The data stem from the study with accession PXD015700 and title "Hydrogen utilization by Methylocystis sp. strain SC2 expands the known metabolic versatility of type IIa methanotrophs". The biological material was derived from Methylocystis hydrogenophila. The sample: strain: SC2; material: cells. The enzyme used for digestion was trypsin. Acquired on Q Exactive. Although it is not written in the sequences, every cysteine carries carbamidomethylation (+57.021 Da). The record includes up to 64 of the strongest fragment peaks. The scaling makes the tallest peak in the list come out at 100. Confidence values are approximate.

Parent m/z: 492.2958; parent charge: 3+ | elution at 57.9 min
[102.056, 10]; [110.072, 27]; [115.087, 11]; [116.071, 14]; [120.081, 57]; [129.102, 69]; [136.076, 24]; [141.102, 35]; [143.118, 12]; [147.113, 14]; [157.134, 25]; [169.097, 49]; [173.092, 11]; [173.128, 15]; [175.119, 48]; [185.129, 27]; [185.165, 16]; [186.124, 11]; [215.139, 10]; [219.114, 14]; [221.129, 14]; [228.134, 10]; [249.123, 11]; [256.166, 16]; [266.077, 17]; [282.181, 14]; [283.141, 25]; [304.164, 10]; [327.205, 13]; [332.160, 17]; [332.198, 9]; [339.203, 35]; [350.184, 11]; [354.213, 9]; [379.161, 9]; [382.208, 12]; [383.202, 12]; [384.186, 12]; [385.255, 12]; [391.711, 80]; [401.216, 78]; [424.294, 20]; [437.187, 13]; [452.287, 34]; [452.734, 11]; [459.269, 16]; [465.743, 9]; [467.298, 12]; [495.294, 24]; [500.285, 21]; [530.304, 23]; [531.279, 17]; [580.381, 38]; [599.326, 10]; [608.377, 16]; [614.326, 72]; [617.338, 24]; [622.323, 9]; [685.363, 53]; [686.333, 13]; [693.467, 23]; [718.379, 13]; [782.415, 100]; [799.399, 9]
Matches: {"IKPALGLPANVPER": "65%", "IKPALGIPANVPER": "35%"}
Ion assignments (best match):
  782.42 y7+
  391.71 y7++
  401.22 y3+
  614.33 y5+
  685.36 y6+
  175.12 y1+
  580.38 b6+
  339.20 internal PALG
  452.29 internal PALGL
  283.14 internal PAN
  693.47 b7+
  500.29 y4+
  282.18 b6-NH3++
  384.19 y3-NH3+
  383.20 y3-H2O+
  382.21 internal PANV
  102.06 immonium E
  304.16 y2+